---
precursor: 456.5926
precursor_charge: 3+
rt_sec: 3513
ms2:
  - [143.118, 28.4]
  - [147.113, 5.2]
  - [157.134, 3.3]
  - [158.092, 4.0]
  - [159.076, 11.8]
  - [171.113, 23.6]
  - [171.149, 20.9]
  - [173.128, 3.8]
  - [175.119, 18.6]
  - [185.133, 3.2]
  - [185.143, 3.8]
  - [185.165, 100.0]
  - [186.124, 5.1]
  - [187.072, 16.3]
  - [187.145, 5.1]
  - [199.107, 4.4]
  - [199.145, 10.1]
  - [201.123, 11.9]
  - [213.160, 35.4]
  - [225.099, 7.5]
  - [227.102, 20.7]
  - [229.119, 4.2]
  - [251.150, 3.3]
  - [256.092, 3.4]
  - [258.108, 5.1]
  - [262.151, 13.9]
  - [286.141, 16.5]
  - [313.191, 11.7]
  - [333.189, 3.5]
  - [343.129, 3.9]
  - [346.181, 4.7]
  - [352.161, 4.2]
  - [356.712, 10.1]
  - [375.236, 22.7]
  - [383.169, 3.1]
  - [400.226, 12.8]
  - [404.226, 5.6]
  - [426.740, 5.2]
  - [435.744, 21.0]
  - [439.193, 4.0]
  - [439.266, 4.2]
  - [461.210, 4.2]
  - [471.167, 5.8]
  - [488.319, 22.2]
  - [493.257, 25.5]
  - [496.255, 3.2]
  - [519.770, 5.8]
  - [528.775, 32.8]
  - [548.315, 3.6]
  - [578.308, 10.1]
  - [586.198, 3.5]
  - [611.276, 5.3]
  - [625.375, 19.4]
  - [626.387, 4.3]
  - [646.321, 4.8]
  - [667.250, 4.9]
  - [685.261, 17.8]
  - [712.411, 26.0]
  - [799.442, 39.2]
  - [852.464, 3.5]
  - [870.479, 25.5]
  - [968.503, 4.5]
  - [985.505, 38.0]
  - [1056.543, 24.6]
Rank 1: IVVADASSHILSR [firm]
PTMs: none
Molecular formula: C59H102N18O19
Precursor error: -0.7 ppm
Share of listed intensity explained: 82%
Bonds covered: 11 of 12
Source protein: Phosphoserine aminotransferase (serC, Q1LQH5)
Neutral mass: 1366.756 Da
Residues whose order the peaks leave open: I1-V2
Assigned peaks: y1 = 175.119, y2 = 262.151, y3 = 375.236, y4 = 488.319, y5 = 625.375, y5++ = 313.191, y6 = 712.411, y6++ = 356.712, y7 = 799.442, y7++ = 400.226, y8 = 870.479, y8++ = 435.744, y9 = 985.505, y9++ = 493.257, y10 = 1056.543, y10++ = 528.775, y11++ = 578.308, b2 = 213.160, y1-NH3 = 158.092, y8-H2O = 852.464, y8-H2O++ = 426.740, y10-H2O++ = 519.770, a2 = 185.165, VA-CO internal = 143.118, AS internal = 159.076, VA internal = 171.113, VV-CO internal = 171.149, LS-CO internal = 173.128, AD internal = 187.072, VV internal = 199.145, LS internal = 201.123, SH internal = 225.099, HI internal = 251.150, ADA internal = 258.108, VAD internal = 286.141, ASSH internal = 383.169

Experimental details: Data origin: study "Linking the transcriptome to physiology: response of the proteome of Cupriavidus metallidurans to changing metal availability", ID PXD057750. The sample originates from Cupriavidus metallidurans CH34. The sample: medium: Tris-buffered mineral salt medium with sodium gluconate. enzyme=trypsin. Acquisition: HCD on Orbitrap Exploris 480.